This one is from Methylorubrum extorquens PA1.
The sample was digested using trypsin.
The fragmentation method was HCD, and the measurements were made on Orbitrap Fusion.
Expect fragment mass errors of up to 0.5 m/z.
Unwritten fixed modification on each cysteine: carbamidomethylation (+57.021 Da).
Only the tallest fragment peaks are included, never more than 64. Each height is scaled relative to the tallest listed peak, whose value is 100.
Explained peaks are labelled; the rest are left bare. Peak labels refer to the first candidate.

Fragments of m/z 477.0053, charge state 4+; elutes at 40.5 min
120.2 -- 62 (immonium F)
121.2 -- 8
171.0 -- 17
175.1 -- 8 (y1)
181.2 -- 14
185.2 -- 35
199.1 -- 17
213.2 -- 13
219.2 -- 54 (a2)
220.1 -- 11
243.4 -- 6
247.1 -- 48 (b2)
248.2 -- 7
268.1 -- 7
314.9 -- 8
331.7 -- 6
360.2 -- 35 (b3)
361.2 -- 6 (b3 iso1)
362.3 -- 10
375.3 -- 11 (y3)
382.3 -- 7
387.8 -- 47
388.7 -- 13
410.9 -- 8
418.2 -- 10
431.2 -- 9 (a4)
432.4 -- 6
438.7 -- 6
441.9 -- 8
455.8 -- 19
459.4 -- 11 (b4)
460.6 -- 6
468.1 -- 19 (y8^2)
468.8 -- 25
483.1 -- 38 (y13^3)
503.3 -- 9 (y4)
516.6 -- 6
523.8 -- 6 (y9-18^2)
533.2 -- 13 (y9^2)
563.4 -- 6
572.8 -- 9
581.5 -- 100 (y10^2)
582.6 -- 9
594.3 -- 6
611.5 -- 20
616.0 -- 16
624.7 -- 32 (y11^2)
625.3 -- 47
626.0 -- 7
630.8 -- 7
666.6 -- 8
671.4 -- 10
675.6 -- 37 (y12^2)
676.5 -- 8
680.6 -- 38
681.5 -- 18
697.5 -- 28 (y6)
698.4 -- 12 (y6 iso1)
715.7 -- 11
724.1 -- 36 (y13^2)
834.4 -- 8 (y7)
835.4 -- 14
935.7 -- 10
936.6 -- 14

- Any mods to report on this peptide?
  No, none to report.

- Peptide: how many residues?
  17 residues in total.

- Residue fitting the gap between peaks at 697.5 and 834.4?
  The gap is 136.9, which matches histidine (H), residue mass 137.1.

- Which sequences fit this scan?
  FVLVPTSPETHGHQSLR, near certain

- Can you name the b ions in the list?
  b2, b3 and b4.

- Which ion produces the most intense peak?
  m/z 581.5 represents y10^2, namely the last 10 residues (PETHGHQSLR), charge 2+.

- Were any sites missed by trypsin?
  There are none.